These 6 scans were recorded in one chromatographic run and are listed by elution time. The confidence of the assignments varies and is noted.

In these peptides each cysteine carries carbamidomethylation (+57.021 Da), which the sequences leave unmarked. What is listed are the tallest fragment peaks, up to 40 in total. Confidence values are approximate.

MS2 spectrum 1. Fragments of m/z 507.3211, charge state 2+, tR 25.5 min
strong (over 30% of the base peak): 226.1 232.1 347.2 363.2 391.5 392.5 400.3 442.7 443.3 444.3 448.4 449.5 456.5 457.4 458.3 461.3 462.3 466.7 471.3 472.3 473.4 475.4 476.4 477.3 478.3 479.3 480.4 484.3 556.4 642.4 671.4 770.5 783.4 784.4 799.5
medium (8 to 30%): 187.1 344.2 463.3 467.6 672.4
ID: TLKDLAKPK
Match probability: 99%
Modified residues: none; Monoisotopic mass: 1012.6281 Da; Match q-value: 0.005; Order not fixed by the main ion series: T1-L2, P8-K9
Matched peaks: 671.4 (y6), 400.3 (y7(2+)), 799.5 (y7), 556.4 (y5), 642.4 (b6), 443.3 (y4), 770.5 (b7), 672.4 (y6 13C), 187.1 (a2)

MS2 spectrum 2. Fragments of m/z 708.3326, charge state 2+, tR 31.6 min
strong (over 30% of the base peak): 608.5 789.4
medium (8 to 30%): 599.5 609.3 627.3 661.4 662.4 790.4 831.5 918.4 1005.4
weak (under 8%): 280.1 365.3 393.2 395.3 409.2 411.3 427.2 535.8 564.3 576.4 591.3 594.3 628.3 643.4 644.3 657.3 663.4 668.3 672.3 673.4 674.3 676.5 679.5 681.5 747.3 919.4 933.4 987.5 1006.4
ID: EAPLSEPGAM[+15.9949]QNR
Match probability: 99%
Modified residues: oxidation on M10; Monoisotopic mass: 1414.6511 Da; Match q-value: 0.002; Order not fixed by the main ion series: E1-A2, P3-L4, P7-A9, M10-R13
Matched peaks: 789.4 (y7), 608.5 (y11(2+)), 790.4 (y7 13C), 627.3 (b6), 1005.4 (y9), 918.4 (y8), 599.5 (y11-H2O(2+)), 393.2 (b4-H2O), 280.1 (b3-H2O), 674.3 (y6-H2O), 987.5 (y9-H2O), 628.3 (b6 13C), 564.3 (y4), 1006.4 (y9 13C), 919.4 (y8 13C), 395.3 (y7(2+)), 411.3 (b4)

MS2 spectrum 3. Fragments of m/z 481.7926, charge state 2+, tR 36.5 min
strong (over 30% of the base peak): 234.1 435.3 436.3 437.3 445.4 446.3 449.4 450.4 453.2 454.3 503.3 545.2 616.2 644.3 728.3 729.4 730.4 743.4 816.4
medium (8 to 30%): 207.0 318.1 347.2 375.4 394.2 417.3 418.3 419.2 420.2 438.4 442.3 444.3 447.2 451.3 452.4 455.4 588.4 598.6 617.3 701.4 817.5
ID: RFAQLLSK
Match probability: 98%
Modified residues: none; Monoisotopic mass: 961.5709 Da; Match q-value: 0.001; Order not fixed by the main ion series: R1-A3
Matched peaks: 729.4 (b6), 616.2 (b5), 503.3 (b4), 730.4 (b6 13C), 816.4 (b7), 234.1 (y2), 701.4 (a6), 617.3 (b5 13C), 588.4 (y5), 817.5 (b7 13C), 347.2 (y3), 442.3 (y4-H2O)

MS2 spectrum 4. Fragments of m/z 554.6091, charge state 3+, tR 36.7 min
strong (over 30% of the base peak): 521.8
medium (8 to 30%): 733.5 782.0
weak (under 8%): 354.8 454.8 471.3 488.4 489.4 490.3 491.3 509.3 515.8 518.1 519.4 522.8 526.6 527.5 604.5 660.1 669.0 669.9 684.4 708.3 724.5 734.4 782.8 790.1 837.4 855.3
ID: VPEEDIAAEYGGQKR
Match probability: 50%
Other candidates: VPEEDLAAEYGGQKR (prob. 50%)
These differ only by I and L, which have the same mass.
Matched peaks, taking the likeliest candidate: 521.8 (y14(3+)), 733.5 (y13(2+)), 782.0 (y14(2+)), 669.0 (y12(2+)), 354.8 (y6(2+)), 490.3 (y9(2+)), 604.5 (y11(2+)), 724.5 (y13-H2O(2+)), 708.3 (y6), 454.8 (y8(2+))

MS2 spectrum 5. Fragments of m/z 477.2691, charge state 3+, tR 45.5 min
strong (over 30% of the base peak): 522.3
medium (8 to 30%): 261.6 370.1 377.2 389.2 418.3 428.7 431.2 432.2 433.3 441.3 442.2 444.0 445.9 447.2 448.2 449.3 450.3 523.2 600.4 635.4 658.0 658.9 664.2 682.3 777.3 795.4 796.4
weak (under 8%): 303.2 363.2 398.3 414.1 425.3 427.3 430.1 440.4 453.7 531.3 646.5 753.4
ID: HSLGAESLIPHLR
Match probability: 99%
Modified residues: none; Monoisotopic mass: 1428.7837 Da; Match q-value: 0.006; Order not fixed by the main ion series: H1-E6, H11-R13
Matched peaks: 522.3 (y4), 523.2 (y4 13C), 795.4 (b8), 389.2 (b8-H2O(2+)), 664.2 (b7-H2O), 261.6 (y4(2+)), 682.3 (b7), 445.9 (b9-H2O(2+)), 418.3 (y7(2+)), 635.4 (y5), 777.3 (b8-H2O), 796.4 (b8 13C), 377.2 (b4-H2O), 425.3 (y3), 398.3 (b8(2+))

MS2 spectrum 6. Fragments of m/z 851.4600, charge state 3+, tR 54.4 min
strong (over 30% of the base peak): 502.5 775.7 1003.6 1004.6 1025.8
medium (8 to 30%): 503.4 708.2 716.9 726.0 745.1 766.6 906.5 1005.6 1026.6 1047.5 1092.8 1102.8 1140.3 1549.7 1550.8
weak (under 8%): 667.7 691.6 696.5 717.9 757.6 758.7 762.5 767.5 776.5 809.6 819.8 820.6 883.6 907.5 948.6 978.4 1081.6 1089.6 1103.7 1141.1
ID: CLTQPAASIHNASVVPPLEVVPPR
Match probability: 90%
Modified residues: only the fixed ones; Monoisotopic mass: 2551.3581 Da; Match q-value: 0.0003; Order not fixed by the main ion series: C1-L2, P5-V14, E19-V21, P22-R24
Matched peaks: 1003.6 (y9), 1004.6 (y9 13C), 1025.8 (y20(2+)), 775.7 (b15(2+)), 502.5 (y9(2+)), 766.6 (b15-H2O(2+)), 716.9 (b14-H2O(2+)), 726.0 (b14(2+)), 1140.3 (y22(2+)), 906.5 (y8), 1102.8 (y10), 1092.8 (b21(2+)), 1549.7 (b15), 1103.7 (y10 13C), 696.5 (y6), 809.6 (y7), 907.5 (y8 13C), 1089.6 (y21(2+))

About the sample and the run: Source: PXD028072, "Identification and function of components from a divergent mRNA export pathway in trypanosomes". Species of origin: Trypanosoma cruzi Dm28c. Conditions of this sample: strain: Dm28c; treatment: pull-down bait TcSub2. Protease: trypsin. Recorded on LTQ Orbitrap XL ETD. MS2 resolution: low (0.5 m/z tolerance).